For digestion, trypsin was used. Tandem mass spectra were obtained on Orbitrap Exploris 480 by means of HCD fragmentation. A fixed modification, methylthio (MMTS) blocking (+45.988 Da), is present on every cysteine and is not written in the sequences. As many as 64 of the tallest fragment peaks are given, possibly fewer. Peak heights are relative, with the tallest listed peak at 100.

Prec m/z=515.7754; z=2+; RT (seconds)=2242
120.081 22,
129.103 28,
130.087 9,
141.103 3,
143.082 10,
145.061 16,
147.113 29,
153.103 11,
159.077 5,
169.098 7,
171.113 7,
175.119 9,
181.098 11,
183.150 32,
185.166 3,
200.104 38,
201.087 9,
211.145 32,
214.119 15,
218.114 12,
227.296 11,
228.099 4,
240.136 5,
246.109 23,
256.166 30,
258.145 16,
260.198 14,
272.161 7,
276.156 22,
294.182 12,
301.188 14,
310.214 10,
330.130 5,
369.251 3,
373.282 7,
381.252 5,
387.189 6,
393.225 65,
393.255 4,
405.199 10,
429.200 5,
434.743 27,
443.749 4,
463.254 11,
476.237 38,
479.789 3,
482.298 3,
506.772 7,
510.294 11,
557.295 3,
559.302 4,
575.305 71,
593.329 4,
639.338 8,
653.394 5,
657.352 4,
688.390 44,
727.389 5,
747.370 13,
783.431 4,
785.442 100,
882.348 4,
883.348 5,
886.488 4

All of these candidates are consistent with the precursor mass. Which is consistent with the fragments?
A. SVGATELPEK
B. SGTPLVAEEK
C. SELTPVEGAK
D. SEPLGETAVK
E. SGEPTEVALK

The peptide is SGTPLVAEEK (B). The b and y ions that match come to 2 for A, 12 for B, 1 for C, 1 for D and 5 for E.

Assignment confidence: 0.99
Peak annotations:
129.103: y(1)-18
130.087: y(1)-17
145.061: b(2)
147.113: y(1)
159.077: int GT
171.113: int VA
183.150: int PL-28
201.087: int AE
211.145: int PL
218.114: a(3)
228.099: b(3)-18
246.109: b(3)
258.145: y(2)-18
276.156: y(2)
310.214: int PLV
330.130: int AEE
381.252: int PLVA
387.189: y(3)-18
393.225: y(7)^2
405.199: y(3)
429.200: int VAEE
434.743: y(8)-18^2
443.749: y(8)^2
463.254: y(9)-18^2
476.237: y(4)
506.772: prec-18^2
510.294: int PLVAE
557.295: y(5)-18
575.305: y(5)
639.338: int PLVAEE
688.390: y(6)
785.442: y(7)
886.488: y(8)